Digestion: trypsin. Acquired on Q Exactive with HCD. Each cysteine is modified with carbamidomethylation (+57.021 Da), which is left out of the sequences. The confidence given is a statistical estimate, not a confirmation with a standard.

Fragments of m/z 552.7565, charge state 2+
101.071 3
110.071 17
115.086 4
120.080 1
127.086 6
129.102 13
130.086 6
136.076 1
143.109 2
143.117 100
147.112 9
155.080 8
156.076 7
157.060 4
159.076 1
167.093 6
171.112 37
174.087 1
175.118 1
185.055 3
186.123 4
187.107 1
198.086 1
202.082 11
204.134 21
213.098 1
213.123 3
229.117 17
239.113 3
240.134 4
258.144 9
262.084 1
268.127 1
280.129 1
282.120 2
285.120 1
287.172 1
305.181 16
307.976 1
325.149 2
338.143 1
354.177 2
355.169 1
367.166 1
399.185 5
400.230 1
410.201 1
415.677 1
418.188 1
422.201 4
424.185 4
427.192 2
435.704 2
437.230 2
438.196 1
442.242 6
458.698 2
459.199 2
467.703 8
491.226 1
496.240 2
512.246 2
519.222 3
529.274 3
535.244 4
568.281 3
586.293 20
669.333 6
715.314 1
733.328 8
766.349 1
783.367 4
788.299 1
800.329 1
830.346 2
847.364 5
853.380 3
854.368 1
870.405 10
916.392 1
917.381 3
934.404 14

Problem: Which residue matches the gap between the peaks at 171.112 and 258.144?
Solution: Observed difference: 87.032. Matching residue: serine (S). Residue mass: 87.032.

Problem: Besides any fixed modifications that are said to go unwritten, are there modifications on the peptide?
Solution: The answer is yes: oxidation on M5.

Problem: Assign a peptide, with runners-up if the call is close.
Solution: GLSNM(+15.99)GSHTGK
How sure: 0.99

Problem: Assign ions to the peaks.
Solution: 147.112 -> y1, 204.134 -> y2, 305.181 -> y3, 442.242 -> y4, 529.274 -> y5, 586.293 -> y6, 733.328 -> y7, 367.166 -> y7++, 847.364 -> y8, 424.185 -> y8++, 934.404 -> y9, 467.703 -> y9++, 171.112 -> b2, 258.144 -> b3, 519.222 -> b5, 800.329 -> b8, 129.102 -> y1-H2O, 130.086 -> y1-NH3, 186.123 -> y2-H2O, 187.107 -> y2-NH3, 287.172 -> y3-H2O, 512.246 -> y5-NH3, 568.281 -> y6-H2O, 669.333 -> y7-CH4SO, 715.314 -> y7-H2O, 783.367 -> y8-CH4SO, 830.346 -> y8-NH3, 415.677 -> y8-NH3++, 870.405 -> y9-CH4SO, 916.392 -> y9-H2O, 917.381 -> y9-NH3, 435.704 -> y9-CH4SO++, 458.698 -> y9-H2O++, 240.134 -> b3-H2O, 354.177 -> b4-H2O, 143.117 -> a2, 491.226 -> a5, 159.076 -> internal TG, 174.087 -> internal SN-CO, 202.082 -> internal SN, 239.113 -> internal HT, 262.084 -> internal NM(+15.99), 282.120 -> internal GSH, 110.071 -> imm(H), 459.199 -> y9-H2O++ iso1

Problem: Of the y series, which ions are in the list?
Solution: y1, y2, y3, y4, y5, y6, y7, y8 and y9.

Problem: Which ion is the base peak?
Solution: m/z 143.117, ion a2, the first 2 residues (GL), charge 1+, minus CO.